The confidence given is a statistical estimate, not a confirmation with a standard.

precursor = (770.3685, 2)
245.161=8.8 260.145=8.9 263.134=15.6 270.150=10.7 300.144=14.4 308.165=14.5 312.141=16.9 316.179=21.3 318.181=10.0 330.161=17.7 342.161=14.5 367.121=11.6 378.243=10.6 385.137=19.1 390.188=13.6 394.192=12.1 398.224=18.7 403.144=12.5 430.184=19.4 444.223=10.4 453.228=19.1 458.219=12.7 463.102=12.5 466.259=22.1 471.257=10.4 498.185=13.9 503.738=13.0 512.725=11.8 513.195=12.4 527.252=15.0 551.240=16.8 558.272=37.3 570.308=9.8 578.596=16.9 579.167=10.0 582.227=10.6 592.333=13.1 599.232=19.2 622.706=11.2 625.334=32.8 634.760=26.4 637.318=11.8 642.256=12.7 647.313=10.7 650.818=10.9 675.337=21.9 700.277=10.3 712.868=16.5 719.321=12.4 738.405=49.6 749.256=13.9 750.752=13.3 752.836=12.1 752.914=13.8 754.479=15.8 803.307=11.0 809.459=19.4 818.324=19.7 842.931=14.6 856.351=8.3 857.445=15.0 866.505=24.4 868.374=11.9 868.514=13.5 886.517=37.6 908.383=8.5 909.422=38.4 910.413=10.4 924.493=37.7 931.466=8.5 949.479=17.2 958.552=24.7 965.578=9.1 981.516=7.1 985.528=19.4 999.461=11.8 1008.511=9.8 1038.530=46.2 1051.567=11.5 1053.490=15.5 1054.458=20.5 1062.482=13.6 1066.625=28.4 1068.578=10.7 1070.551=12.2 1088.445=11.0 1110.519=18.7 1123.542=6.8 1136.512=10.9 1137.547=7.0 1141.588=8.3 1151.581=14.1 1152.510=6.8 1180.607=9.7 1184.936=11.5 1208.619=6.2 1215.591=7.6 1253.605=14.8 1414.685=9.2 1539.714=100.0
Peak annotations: y(5)+ 625.33, y(6)+ 738.41, y(7)+ 809.46, y(8)+ 924.49, y(9)+ 1038.53, y(13)++ 712.87, b(4)+ 403.14, b(4)-H2O+ 385.14, b(6)-NH3+ 599.23
Match: DATDVNDALSYVTR
Posterior probability: 99%
PTMs: none; Mass error: +0.8 ppm; Backbone bonds with an ion: 7 of 13; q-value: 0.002; Protein: Collagen alpha-1(VI) chain (Col6a1, Q04857); Protein positions: 909-922; Protein's organism: Mus musculus; Peptide ends: one end was not made by the enzyme; Order not shown by the fragments: A2-D4, S10-R14

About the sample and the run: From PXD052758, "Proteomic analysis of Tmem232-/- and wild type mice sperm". The sample under study is from Mus musculus. Conditions of this sample: material: sperm from caudal epididymis; time: 8 weeks old; multiplexed genotypes: Tmem232 knockout and wild type. Proteolysis: trypsin. Analysis was carried out on timsTOF Pro. Multiply charged fragments may be listed at their singly charged m/z, since the data were charge-deconvoluted.